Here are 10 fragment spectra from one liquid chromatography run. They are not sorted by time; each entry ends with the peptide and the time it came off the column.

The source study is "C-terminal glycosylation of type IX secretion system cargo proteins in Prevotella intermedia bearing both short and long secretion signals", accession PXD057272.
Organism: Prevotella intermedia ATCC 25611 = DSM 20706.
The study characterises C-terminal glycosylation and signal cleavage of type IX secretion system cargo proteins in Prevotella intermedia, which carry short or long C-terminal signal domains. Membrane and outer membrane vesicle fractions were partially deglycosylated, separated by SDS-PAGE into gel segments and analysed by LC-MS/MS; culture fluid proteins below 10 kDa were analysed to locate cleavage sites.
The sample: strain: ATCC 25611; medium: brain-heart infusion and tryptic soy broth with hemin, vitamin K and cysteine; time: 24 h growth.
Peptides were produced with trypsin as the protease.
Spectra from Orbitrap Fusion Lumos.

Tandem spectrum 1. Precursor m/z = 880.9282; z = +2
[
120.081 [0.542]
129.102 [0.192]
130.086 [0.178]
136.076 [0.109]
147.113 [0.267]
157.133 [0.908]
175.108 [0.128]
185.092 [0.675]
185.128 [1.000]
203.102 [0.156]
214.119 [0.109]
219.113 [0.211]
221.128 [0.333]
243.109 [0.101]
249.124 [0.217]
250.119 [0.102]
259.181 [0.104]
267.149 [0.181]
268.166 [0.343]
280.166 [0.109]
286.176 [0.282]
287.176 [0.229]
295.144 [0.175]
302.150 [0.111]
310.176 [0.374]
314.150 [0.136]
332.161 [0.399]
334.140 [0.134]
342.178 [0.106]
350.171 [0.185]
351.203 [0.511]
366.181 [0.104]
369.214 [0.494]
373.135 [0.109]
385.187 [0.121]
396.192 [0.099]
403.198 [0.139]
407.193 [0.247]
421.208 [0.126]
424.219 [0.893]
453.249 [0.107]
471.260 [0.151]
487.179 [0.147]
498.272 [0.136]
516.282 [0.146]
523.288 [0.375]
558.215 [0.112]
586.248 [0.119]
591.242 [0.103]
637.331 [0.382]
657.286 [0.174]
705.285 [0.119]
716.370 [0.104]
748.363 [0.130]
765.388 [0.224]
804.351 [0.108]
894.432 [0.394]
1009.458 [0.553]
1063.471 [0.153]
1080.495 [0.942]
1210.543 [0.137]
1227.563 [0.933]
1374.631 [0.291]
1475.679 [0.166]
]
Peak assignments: y(1)+ at 147.113; y(2)+ at 310.176; y(3)+ at 424.219; y(4)+ at 523.288; y(5)+ at 637.331; y(6)+ at 765.388; y(7)+ at 894.432; y(8)+ at 1009.458; y(9)+ at 1080.495; y(10)+ at 1227.563; y(11)+ at 1374.631; y(12)+ at 1475.679; b(2)+ at 185.128; b(3)+ at 286.176; y(1)-H2O+ at 129.102; y(1)-NH3+ at 130.086; y(3)-NH3+ at 407.193; y(6)-NH3+ at 748.363; y(9)-NH3+ at 1063.471; y(10)-NH3+ at 1210.543; b(3)-H2O+ at 268.166; b(4)-H2O+ at 369.214; b(5)-H2O+ at 516.282; a(2)+ at 157.133; int TT-CO at 175.108; int TT-H2O at 185.092; int TT at 203.102; int NV at 214.119; int FA at 219.113; int TF-CO at 221.128; int QN at 243.109; int TF at 249.124; int FF-CO at 267.149; int FF at 295.144; int TTF-H2O at 332.161; int FAD at 334.140; int QNV at 342.178; int TTF at 350.171; int FFA at 366.181; int DEQ at 373.135; int TFF at 396.192; int DEQN at 487.179; immonium F at 120.081; immonium Y at 136.076
Peptide matches:
1. ALTTFFADEQNVNYK (99%)
tR = 42.2 min

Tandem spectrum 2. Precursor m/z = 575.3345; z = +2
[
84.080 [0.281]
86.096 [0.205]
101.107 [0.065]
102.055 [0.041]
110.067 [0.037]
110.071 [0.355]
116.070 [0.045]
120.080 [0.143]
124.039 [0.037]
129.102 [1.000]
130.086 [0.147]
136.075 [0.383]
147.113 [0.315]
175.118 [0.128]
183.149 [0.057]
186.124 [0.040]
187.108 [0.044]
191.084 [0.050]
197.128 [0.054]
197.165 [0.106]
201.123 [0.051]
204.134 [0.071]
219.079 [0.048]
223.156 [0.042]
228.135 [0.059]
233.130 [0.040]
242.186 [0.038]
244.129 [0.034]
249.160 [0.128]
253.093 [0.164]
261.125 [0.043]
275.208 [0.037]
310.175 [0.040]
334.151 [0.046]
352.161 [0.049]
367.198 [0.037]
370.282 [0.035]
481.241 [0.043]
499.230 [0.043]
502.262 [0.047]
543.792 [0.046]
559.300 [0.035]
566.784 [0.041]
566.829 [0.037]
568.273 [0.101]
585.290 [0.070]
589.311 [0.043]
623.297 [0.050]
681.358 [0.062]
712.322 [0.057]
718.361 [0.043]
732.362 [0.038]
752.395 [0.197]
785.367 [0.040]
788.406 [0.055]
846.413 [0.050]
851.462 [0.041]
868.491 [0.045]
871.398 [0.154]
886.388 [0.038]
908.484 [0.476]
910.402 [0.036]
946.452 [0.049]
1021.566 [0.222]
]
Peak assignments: y(1)+ at 147.113; y(2)+ at 310.175; y(3)+ at 367.198; y(5)+ at 481.241; y(6)+ at 568.273; y(7)+ at 681.358; y(8)+ at 752.395; y(9)+ at 851.462; y(10)+ at 908.484; y(11)+ at 1021.566; b(2)+ at 242.186; y(1)-H2O+ at 129.102; y(1)-NH3+ at 130.086; a(1)+ at 101.107; int GVA at 228.135; immonium K-NH3 at 84.080; immonium L/I at 86.096; immonium Y at 136.075
Peptide matches:
1. KIGVALSGGGYK (99%)
tR = 26.2 min

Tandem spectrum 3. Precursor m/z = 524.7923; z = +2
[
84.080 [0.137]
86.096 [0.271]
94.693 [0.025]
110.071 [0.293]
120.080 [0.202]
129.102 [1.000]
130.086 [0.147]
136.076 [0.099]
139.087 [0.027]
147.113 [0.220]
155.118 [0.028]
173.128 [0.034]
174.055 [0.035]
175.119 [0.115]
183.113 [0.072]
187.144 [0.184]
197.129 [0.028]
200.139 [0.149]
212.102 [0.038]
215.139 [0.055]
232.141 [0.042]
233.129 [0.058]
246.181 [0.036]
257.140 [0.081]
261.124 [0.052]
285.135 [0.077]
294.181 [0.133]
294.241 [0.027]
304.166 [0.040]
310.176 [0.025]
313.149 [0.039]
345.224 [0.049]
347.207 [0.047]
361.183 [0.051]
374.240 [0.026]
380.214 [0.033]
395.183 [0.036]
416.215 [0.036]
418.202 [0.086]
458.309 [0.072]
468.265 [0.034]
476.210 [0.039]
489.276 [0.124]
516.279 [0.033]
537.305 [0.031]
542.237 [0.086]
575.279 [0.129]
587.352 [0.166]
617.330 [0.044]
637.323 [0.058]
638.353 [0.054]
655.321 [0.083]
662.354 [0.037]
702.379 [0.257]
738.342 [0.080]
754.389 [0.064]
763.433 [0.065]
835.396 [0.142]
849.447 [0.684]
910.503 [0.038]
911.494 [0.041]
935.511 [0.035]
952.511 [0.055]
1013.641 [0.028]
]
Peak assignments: y(1)+ at 175.119; y(2)+ at 232.141; y(3)+ at 345.224; y(4)+ at 458.309; y(5)+ at 587.352; y(5)++ at 294.181; y(6)+ at 702.379; y(7)+ at 849.447; y(8)++ at 489.276; b(2)+ at 200.139; b(3)+ at 347.207; b(2)-NH3+ at 183.113; precursor-NH3++ at 516.279; immonium K-NH3 at 84.080; immonium L/I at 86.096; immonium F at 120.080
Peptide matches:
1. AKFDELLGR (99%)
Probably mixed in: HFQELVFK (2+, m/z 524.28): y(1)+ at 147.113; b(2)+ at 285.135; b(4)+ at 542.237; b(5)+ at 655.321; b(6)+ at 754.389; y(6)+ at 763.433; y(7)+ at 910.503
tR = 31.9 min

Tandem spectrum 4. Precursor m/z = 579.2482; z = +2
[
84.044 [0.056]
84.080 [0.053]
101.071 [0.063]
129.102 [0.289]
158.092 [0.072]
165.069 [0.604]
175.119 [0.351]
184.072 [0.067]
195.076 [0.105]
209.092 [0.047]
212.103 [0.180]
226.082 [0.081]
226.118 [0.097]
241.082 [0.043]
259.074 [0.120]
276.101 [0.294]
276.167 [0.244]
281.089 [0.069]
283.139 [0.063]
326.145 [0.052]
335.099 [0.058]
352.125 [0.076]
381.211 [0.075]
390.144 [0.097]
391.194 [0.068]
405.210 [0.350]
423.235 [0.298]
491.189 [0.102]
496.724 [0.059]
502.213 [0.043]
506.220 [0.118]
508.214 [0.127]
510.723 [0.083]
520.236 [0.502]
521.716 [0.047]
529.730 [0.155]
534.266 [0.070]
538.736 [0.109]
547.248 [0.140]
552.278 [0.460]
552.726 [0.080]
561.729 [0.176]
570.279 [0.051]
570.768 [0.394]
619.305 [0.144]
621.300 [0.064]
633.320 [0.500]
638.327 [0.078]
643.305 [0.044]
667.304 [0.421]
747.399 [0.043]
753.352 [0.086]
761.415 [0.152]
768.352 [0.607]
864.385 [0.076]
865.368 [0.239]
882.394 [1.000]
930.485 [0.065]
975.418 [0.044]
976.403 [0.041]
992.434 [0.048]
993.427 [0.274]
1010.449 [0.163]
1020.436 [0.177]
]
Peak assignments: y(1)+ at 175.119; y(2)+ at 276.167; y(3)+ at 423.235; y(4)+ at 552.278; y(5)+ at 667.304; y(6)+ at 768.352; y(7)+ at 882.394; y(8)+ at 1010.449; b(2)+ at 276.101; b(3)+ at 390.144; b(4)+ at 491.189; y(1)-NH3+ at 158.092; y(4)-H2O+ at 534.266; y(7)-H2O+ at 864.385; y(7)-NH3+ at 865.368; y(8)-H2O+ at 992.434; y(8)-NH3+ at 993.427; y(8)-H2O++ at 496.724; b(2)-CH4SO+ at 212.103; b(2)-NH3+ at 259.074; b(3)-CH4SO+ at 326.145; precursor-CH4SO++ at 547.248; immonium E-H2O at 84.044; immonium Q at 101.071
Peptide matches:
1. M[Oxidation]QNTDEFTR (99%)
tR = 22.2 min

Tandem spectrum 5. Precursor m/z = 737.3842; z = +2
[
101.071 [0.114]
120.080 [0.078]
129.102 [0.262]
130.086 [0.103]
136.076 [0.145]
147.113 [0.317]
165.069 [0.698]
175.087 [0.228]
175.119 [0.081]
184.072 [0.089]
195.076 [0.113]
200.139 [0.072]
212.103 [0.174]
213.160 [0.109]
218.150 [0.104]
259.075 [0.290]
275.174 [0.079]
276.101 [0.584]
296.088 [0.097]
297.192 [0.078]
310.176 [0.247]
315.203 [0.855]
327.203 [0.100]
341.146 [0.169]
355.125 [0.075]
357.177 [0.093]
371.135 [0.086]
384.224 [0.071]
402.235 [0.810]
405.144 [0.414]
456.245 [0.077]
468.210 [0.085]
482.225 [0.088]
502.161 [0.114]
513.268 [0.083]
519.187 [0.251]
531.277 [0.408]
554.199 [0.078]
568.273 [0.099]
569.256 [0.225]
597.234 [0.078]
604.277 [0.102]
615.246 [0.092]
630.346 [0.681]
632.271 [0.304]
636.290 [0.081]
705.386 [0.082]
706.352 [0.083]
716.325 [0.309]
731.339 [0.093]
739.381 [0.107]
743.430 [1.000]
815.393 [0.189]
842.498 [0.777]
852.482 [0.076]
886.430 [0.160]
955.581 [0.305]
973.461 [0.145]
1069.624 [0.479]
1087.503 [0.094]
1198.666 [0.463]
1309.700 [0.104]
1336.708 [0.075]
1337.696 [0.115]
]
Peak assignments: y(1)+ at 147.113; y(2)+ at 218.150; y(3)+ at 315.203; y(4)+ at 402.235; y(5)+ at 531.277; y(6)+ at 630.346; y(7)+ at 743.430; y(8)+ at 842.498; y(9)+ at 955.581; y(10)+ at 1069.624; y(11)+ at 1198.666; b(2)+ at 276.101; b(3)+ at 405.144; b(4)+ at 519.187; b(5)+ at 632.271; b(6)+ at 731.339; y(1)-H2O+ at 129.102; y(1)-NH3+ at 130.086; y(2)-H2O+ at 200.139; y(3)-H2O+ at 297.192; y(4)-H2O+ at 384.224; y(5)-H2O+ at 513.268; y(12)-NH3+ at 1309.700; b(2)-CH4SO+ at 212.103; b(2)-NH3+ at 259.075; b(3)-CH4SO+ at 341.146; b(4)-NH3+ at 502.161; b(5)-CH4SO+ at 568.273; b(5)-NH3+ at 615.246; a(5)+ at 604.277; precursor-CH4SO++ at 705.386; int LV at 213.160; int NLV at 327.203; int ENL at 357.177; int ENLV at 456.245; immonium Q at 101.071
Peptide matches:
1. M[Oxidation]QENLVIVESPAK (99%)
tR = 34.0 min

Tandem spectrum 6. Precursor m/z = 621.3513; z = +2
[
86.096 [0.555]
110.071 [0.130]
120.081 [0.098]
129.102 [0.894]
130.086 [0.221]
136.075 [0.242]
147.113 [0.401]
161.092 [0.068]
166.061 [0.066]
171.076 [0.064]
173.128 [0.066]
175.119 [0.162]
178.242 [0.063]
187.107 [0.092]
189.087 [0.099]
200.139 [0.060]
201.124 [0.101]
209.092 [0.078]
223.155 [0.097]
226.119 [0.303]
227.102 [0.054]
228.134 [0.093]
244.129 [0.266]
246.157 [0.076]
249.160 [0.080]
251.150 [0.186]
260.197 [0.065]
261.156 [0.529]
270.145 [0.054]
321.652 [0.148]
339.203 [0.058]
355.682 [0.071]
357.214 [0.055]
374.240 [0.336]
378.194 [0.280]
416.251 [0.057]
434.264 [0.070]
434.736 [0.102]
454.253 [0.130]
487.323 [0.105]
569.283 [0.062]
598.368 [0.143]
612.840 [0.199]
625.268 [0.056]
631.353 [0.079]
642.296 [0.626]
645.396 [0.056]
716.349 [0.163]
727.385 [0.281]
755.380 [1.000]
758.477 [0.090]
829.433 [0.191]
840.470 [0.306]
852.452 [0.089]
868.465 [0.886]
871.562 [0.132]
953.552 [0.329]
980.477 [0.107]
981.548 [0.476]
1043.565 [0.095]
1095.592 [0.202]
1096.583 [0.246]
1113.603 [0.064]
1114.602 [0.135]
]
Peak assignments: y(1)+ at 147.113; y(2)+ at 261.156; y(3)+ at 374.240; y(4)+ at 487.323; b(6)+ at 642.296; b(6)++ at 321.652; b(7)+ at 755.380; b(7)++ at 378.194; b(8)+ at 868.465; b(8)++ at 434.736; b(9)+ at 981.548; b(10)+ at 1095.592; y(1)-H2O+ at 129.102; y(1)-NH3+ at 130.086; y(2)-NH3+ at 244.129; y(3)-NH3+ at 357.214; b(6)-NH3+ at 625.268; a(7)+ at 727.385; a(8)+ at 840.470; a(9)+ at 953.552; precursor-NH3++ at 612.840; int NI at 228.134; immonium L/I at 86.096
Peptide matches:
1. RDANANIILNK (99%)
Probably mixed in: KATLIFDHAAR (2+, m/z 621.85): y(1)+ at 175.119; b(2)+ at 200.139; y(2)+ at 246.157; y(4)+ at 454.253; y(5)+ at 569.283; y(6)+ at 716.349; y(7)+ at 829.433; y(9)+ at 1043.565; y(10)+ at 1114.602
tR = 25.2 min

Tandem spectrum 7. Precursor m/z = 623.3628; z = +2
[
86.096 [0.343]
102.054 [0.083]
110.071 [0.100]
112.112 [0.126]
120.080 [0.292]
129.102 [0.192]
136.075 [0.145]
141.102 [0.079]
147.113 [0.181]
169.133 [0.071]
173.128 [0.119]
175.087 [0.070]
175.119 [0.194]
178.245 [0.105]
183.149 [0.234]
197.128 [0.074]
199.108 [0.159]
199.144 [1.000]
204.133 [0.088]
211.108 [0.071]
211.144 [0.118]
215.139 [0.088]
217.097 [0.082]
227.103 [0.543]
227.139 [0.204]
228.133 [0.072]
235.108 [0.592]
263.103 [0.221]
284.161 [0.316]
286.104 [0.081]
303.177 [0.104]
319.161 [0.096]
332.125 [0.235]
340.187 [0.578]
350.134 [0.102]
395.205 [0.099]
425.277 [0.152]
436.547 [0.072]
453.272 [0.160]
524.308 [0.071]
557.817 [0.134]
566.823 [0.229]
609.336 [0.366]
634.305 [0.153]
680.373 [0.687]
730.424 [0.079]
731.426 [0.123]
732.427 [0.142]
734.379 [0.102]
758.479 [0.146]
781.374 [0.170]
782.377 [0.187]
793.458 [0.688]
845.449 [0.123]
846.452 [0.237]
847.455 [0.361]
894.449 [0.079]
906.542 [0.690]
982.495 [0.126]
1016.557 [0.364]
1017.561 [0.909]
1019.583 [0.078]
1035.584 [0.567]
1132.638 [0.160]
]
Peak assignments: y(1)+ at 175.119; y(3)+ at 395.205; y(5)+ at 609.336; y(6)+ at 680.373; y(7)+ at 793.458; y(8)+ at 906.542; y(9)+ at 1035.584; y(10)+ at 1132.638; y(10)++ at 566.823; b(2)+ at 211.144; b(3)+ at 340.187; b(4)+ at 453.272; y(10)-H2O++ at 557.817; a(2)+ at 183.149; a(4)+ at 425.277; int TL-H2O at 197.128; int PE-CO at 199.108; int TL at 215.139; int PE at 227.103; int PELLA at 524.308; immonium L/I at 86.096; immonium E at 102.054; immonium Y at 136.075
Peptide matches:
1. LPELLATLGYR (99%)
Probably mixed in: DFSLFTDVDGK (2+, m/z 622.30): y(1)+ at 147.113; y(2)+ at 204.133; b(2)+ at 263.103; y(3)+ at 319.161; b(3)+ at 350.134; y(6)+ at 634.305; y(7)+ at 781.374
tR = 49.1 min

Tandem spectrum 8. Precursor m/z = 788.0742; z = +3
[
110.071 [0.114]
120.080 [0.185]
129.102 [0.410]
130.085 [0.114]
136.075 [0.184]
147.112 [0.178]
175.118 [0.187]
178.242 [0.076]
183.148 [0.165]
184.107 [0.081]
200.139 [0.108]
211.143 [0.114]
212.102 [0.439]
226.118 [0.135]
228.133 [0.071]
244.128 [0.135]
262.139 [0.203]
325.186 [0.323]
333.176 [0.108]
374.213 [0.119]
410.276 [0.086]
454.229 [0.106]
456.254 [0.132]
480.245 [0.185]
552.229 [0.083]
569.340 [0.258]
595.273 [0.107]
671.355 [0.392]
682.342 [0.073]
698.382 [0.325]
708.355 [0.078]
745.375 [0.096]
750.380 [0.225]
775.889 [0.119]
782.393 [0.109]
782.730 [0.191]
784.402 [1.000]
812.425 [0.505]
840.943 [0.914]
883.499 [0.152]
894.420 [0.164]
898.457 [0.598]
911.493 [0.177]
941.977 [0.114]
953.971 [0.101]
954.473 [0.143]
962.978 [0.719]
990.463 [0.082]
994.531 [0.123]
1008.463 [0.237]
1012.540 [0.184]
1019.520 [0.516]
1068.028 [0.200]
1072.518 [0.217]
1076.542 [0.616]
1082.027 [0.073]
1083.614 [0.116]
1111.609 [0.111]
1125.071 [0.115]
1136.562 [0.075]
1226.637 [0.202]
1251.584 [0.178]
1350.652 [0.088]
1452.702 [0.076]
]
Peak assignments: y(1)+ at 175.118; y(3)+ at 374.213; y(9)+ at 1072.518; y(11)++ at 671.355; y(13)++ at 784.402; y(14)++ at 840.943; y(15)++ at 898.457; y(16)++ at 962.978; y(17)++ at 1019.520; y(18)++ at 1076.542; y(19)++ at 1125.071; y(19)+++ at 750.380; b(2)+ at 211.143; b(3)+ at 325.186; b(6)+ at 682.342; y(13)-NH3++ at 775.889; y(16)-H2O++ at 953.971; y(16)-NH3++ at 954.473; y(18)-NH3++ at 1068.028; a(2)+ at 183.148; precursor-NH3+++ at 782.393; int PN-CO at 184.107; int NL-CO at 200.139; int PN at 212.102; int NL at 228.133; int PNLE at 454.229; immonium H at 110.071; immonium Y at 136.075; precursor-NH3+++ isotope at 782.730
Peptide matches:
1. LPNLEDLPEIRPHYATEAQR (99%)
tR = 39.1 min

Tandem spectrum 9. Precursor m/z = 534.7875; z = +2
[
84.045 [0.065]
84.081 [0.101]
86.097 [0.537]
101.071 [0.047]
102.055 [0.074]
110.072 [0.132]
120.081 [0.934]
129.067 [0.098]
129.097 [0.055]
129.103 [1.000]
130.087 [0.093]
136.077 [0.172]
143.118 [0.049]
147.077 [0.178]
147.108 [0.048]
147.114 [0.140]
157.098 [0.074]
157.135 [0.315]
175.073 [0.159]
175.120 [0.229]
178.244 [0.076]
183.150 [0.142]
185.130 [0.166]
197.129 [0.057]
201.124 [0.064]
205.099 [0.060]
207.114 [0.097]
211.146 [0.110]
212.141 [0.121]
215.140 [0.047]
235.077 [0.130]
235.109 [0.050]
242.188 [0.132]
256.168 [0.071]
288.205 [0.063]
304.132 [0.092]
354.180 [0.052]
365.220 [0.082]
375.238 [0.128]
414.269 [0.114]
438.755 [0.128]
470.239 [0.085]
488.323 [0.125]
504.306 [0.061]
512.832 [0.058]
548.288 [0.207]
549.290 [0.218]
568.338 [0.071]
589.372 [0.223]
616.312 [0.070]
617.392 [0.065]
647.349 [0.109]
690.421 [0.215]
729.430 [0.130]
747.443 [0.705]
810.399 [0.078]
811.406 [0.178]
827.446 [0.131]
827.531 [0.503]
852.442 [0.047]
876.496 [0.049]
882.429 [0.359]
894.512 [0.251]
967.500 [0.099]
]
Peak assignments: y(1)+ at 175.120; y(2)+ at 288.205; y(3)+ at 375.238; y(4)+ at 488.323; y(5)+ at 589.372; y(6)+ at 690.421; y(7)+ at 747.443; y(8)+ at 894.512; b(2)+ at 175.073; y(7)-H2O+ at 729.430; y(7)-H2O++ at 365.220; y(8)-H2O+ at 876.496; y(8)-H2O++ at 438.755; b(3)-H2O+ at 304.132; a(2)+ at 147.077; int TL-H2O at 197.129; int LS at 201.124; int FG at 205.099; int SF-CO at 207.114; int TL at 215.140; int SF at 235.109; immonium L/I at 86.097; immonium F at 120.081
Peptide matches:
1. SSFGTTLSLR (99%)
tR = 35.6 min

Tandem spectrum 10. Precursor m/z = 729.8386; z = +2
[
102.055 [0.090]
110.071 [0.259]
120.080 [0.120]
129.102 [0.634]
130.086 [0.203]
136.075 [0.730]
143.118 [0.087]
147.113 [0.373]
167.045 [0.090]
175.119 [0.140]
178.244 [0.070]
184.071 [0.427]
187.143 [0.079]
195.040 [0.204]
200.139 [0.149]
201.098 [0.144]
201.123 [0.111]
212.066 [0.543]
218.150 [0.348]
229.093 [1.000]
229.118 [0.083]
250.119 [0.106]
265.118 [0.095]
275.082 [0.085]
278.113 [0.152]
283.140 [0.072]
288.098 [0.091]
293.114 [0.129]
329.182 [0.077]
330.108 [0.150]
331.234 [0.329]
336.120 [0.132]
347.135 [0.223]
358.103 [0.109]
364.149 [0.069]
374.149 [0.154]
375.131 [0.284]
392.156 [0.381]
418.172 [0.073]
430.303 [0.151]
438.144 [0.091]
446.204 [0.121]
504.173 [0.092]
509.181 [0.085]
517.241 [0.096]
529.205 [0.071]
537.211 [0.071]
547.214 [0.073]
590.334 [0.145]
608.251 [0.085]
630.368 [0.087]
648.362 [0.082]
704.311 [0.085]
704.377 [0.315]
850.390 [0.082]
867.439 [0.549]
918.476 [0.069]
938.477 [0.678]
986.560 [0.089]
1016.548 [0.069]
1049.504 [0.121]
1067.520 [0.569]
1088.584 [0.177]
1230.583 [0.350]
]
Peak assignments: y(1)+ at 147.113; y(2)+ at 218.150; y(3)+ at 331.234; y(4)+ at 430.303; y(5)+ at 590.334; y(6)+ at 704.377; y(7)+ at 867.439; y(8)+ at 938.477; y(9)+ at 1067.520; y(10)+ at 1230.583; b(2)+ at 229.093; b(3)+ at 392.156; y(1)-H2O+ at 129.102; y(1)-NH3+ at 130.086; y(2)-H2O+ at 200.139; y(2)-NH3+ at 201.123; y(9)-H2O+ at 1049.504; b(2)-NH3+ at 212.066; b(3)-H2O+ at 374.149; b(3)-NH3+ at 375.131; b(4)-NH3+ at 504.173; a(2)+ at 201.098; int NY-CO at 250.119; int YE-CO at 265.118; int NC[Carbamidomethyl] at 275.082; int NY at 278.113; int YE at 293.114; int YEA at 364.149; int YNC[Carbamidomethyl] at 438.144; int AYNC[Carbamidomethyl] at 509.181; int YNC[Carbamidomethyl]V at 537.211; immonium E at 102.055; immonium Y at 136.075
Peptide matches:
1. NNYEAYNC[Carbamidomethyl]VIAK (99%)
tR = 31.0 min